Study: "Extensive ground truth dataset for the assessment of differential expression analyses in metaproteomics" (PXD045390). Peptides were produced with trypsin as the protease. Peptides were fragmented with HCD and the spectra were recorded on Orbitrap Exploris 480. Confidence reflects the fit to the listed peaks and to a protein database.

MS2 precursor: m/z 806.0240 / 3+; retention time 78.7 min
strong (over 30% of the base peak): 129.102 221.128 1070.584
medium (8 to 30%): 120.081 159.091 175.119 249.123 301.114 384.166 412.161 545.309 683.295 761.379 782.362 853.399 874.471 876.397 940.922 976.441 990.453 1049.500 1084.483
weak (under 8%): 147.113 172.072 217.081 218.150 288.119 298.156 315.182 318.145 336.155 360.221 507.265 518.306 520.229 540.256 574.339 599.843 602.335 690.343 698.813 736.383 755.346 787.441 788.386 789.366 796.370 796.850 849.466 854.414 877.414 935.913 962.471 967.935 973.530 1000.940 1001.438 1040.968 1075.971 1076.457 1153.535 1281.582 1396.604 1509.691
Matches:
* TFSEAENQLDQYHAVYC[+57.0215]AGGR | 0.99
Modifications: carbamidomethylation on C17
Chemical formula: C103H150N30O36S
Mass error: -2.0 ppm
Backbone bonds with an ion: 15 of 20
Precursor neutral mass: 2415.050 Da
Order taken from the database: T1-F2, N7-Q8, C17-G20
Fragment assignments: 175.119 = y1 | 520.229 = y5 | 683.295 = y6 | 782.362 = y7 | 853.399 = y8 | 990.453 = y9 | 1153.535 = y10 | 1281.582 = y11 | 1396.604 = y12 | 698.813 = y12(2+) | 1509.691 = y13 | 755.346 = y13(2+) | 876.397 = y15(2+) | 940.922 = y16(2+) | 976.441 = y17(2+) | 1040.968 = y18(2+) | 1084.483 = y19(2+) | 249.123 = b2 | 336.155 = b3 | 967.935 = y17-17(2+) | 1075.971 = y19-17(2+) | 318.145 = b3-18 | 221.128 = a2 | 288.119 = SEA internal | 120.081 = imm(F)